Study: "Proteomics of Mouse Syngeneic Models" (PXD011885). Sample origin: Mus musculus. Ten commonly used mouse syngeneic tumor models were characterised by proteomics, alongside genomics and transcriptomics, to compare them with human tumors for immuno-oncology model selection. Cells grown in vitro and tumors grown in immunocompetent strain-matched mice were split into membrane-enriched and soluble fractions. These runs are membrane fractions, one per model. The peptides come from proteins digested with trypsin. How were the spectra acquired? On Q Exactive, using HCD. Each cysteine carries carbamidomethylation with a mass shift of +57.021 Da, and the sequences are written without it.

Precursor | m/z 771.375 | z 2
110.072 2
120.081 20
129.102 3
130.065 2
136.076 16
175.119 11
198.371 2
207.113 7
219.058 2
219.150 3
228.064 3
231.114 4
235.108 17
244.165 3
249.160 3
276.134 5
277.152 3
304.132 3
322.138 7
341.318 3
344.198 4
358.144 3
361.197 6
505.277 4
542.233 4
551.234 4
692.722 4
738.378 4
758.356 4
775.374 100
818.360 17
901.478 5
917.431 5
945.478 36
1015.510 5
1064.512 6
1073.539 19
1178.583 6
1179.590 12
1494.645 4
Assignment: YASFQGIPSTEWR
Estimated confidence: 99%
Modifications: none; Elemental formula: C71H100N18O21; Monoisotopic mass: 1540.7310 Da; Share of listed intensity explained: 66%; Backbone bonds with an ion: 7 of 12; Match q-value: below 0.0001; Observed mass: 1540.735 Da; Order taken from the database: Y1-A2, G6-I7, P8-E11
Fragment ions: 120.081 [immonium F], 136.076 [immonium Y], 175.119 [y1], 207.113 [a2], 235.108 [b2], 276.134 [internal-FQ], 304.132 [b3-H2O], 322.138 [b3], 361.197 [y2], 775.374 [y6], 945.478 [y8], 1073.539 [y9]